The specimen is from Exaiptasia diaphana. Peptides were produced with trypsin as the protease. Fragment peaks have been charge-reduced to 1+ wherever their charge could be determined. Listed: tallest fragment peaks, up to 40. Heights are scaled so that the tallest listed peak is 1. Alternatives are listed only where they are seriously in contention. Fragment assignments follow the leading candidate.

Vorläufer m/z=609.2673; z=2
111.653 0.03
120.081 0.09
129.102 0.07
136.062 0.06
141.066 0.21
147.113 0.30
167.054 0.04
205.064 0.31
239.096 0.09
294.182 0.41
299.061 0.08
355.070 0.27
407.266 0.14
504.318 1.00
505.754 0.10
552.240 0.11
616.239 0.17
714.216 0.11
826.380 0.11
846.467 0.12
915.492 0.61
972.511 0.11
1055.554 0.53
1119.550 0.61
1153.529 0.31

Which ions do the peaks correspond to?
m/z 120.081: imm F
m/z 129.102: y(1)-H2O
m/z 141.066: b(2)-CH4SO
m/z 147.113: y(1)
m/z 205.064: b(2)
m/z 294.182: y(2)
m/z 407.266: y(3)
m/z 504.318: y(4)
m/z 616.239: b(6)-H3PO4
m/z 714.216: b(6)
m/z 826.380: b(8)-H3PO4
m/z 846.467: y(7)
m/z 915.492: y(8)-H3PO4
m/z 972.511: y(9)-H3PO4

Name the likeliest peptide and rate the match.
M[Oxidation]GS[Phospho]DNLPLFK, 99%